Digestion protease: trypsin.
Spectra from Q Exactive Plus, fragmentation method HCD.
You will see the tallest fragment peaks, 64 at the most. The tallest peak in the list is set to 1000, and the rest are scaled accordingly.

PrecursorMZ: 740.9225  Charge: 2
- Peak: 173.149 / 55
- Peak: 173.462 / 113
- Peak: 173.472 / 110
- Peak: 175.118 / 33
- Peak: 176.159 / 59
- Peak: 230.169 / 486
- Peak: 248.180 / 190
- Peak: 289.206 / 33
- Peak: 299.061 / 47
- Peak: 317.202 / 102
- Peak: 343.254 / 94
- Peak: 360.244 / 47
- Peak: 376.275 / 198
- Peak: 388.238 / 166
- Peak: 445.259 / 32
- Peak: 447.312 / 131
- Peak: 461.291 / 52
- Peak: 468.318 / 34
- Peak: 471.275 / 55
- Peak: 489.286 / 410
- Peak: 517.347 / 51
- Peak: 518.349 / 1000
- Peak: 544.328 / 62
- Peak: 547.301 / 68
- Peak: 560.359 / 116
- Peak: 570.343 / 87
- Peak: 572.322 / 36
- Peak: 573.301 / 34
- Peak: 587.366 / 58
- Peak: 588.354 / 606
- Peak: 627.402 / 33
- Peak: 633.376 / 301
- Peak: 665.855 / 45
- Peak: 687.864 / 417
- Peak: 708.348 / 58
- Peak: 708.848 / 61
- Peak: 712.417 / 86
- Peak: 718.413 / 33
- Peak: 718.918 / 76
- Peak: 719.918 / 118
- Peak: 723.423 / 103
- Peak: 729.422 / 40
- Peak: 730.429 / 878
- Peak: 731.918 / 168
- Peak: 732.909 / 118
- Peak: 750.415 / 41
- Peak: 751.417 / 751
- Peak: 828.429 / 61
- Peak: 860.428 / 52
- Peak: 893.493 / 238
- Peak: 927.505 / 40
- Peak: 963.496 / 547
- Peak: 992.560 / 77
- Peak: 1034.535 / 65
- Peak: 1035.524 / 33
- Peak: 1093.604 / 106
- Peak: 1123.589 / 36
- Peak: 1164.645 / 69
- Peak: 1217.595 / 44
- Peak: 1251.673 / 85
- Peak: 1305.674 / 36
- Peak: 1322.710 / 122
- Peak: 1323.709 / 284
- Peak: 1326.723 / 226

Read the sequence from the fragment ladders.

Given a precursor m/z of 740.9225 and a charge of 2+, the neutral mass equals 1479.830 Da.

y-ion series, C-terminus onward, starting at 19.018 (water plus a proton):
y1 376.275: +357.257 = K(+229.16)
y2 447.312: +71.037 = A
y3 518.349: +71.037 = A
y4 633.376: +115.027 = tentatively D
y5 730.429: +97.053 = P
y6 893.493: +163.064 = Y
y7 992.560: +99.067 = V
y8 1093.604: +101.044 = T
y9 1164.645: +71.041 = A
Spacing between the final y ion and MH+: 316.19 = S with the terminal +229.16

The b series is read from the N-terminus and starts from a proton (1.007):
b1 317.202: +316.195 = S with the terminal +229.16
b2 388.238: +71.036 = A
b3 489.286: +101.048 = T
b4 588.354: +99.068 = V
b5 751.417: +163.063 = Y
b7 963.496: +212.079 = a gap (could be D + P, in either order)
b8 1034.535: +71.039 = A
Step from the final b ion to the whole peptide (MH+ - H2O): 428.29 = a gap (could be A + K(+229.16), in either order)

Result: [TMT6plex]-SATVYP[115.027]AAK[TMT6plex], incomplete where a mass is shown.

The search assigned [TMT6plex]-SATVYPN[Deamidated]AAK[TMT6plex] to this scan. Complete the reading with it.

115.027 = N[Deamidated] (calculated 115.027)
Whole peptide: calculated 1479.834 Da, measured 1479.830.

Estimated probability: 99%
Interpreted peaks: intact tag (230.169), a_1 (289.206), b_1 (317.202), a_2 (360.244), y_1 (376.275), b_2 (388.238), y_2 (447.312), a_3 (461.291), b_3-H2O (471.275), b_3 (489.286), y_3 (518.349), a_4 (560.359), b_4-H2O (570.343), b_4 (588.354), y_4 (633.376), a_5 (723.423), y_5 (730.429), p-H2O++ (731.918), b_5 (751.417), y_6 (893.493), b_7 (963.496), y_7 (992.560), b_8 (1034.535), y_8 (1093.604), y_9 (1164.645)